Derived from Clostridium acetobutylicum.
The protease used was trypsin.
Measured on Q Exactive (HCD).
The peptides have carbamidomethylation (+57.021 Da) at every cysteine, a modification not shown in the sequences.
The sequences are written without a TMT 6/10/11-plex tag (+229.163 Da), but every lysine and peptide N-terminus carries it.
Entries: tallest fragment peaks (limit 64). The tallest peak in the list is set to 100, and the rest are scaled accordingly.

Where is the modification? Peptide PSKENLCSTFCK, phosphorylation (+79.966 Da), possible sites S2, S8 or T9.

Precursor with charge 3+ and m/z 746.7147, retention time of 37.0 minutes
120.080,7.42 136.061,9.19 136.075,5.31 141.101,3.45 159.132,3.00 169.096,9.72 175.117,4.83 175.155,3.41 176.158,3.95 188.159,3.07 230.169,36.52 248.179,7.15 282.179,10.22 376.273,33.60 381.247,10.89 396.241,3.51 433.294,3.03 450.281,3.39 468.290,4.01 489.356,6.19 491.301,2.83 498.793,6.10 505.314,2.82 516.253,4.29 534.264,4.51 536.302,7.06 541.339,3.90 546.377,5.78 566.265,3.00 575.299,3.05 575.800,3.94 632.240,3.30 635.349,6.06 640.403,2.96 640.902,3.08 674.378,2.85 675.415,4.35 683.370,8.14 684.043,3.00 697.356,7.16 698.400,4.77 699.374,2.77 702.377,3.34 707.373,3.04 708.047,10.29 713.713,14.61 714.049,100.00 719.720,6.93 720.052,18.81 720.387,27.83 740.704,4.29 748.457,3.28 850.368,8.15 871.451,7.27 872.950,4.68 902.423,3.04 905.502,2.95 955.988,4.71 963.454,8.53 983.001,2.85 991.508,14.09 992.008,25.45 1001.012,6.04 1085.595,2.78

y5 at 871.451 and y10^2+ at 872.950: consistent with S2, not with S8. The assignment to S2 agrees with y5 at 871.451 and y10^2+ at 872.950, while the assignment to T9 does not. S2 is the modified position, so the peptide reads PS(+79.97)KENLCSTFCK.

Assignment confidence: 99%
Marked peaks: 120.080 is imm F; 230.169 is whole tag; 376.273 is y1; 396.241 is b2-H3PO4; 498.793 is b5-H3PO4^2+; 536.302 is y2; 635.349 is b7-H3PO4^2+; 683.370 is y3; 714.049 is precursor-H3PO4^3+; 740.704 is precursor-H2O^3+; 871.451 is y5; 872.950 is y10^2+